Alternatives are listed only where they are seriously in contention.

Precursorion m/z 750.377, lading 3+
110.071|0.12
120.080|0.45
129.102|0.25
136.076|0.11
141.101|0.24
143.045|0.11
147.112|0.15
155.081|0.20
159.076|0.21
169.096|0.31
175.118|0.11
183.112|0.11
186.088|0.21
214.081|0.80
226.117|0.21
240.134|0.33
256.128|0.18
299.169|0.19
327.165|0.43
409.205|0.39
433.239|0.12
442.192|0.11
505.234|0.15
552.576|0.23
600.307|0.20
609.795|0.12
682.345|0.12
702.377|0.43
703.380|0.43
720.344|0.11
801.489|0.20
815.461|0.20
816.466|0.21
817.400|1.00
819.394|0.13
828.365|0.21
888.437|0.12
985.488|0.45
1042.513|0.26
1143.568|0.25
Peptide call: ASVDSLTFSVVTGPAPSQEAGTK (90%)
Elemental formula: C97H157N25O36
Theoretical neutral mass: 2248.1223 Da
Matched intensity: 48%
Species: Homo sapiens
Precursor neutral mass: 2248.109 Da
Residues the ladder does not order: A1-S2, V3-V11, S17-T22
Fragment ions: 817.400 (y8) | 120.080 (immonium F) | 985.488 (y10) | 327.165 (internal TGPA) | 409.205 (y8^2) | 240.134 (b3-H2O) | 1042.513 (y11) | 1143.568 (y12) | 129.102 (y1-H2O) | 226.117 (internal GPA) | 159.076 (b2) | 256.128 (internal TGP) | 147.112 (y1) | 888.437 (y9) | 442.192 (b5-H2O) | 720.344 (y7)

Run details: Organism of origin: Homo sapiens. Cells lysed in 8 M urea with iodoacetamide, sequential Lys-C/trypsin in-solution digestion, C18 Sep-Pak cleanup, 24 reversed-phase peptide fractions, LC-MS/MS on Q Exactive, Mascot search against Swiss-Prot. Fragmentation technique: HCD.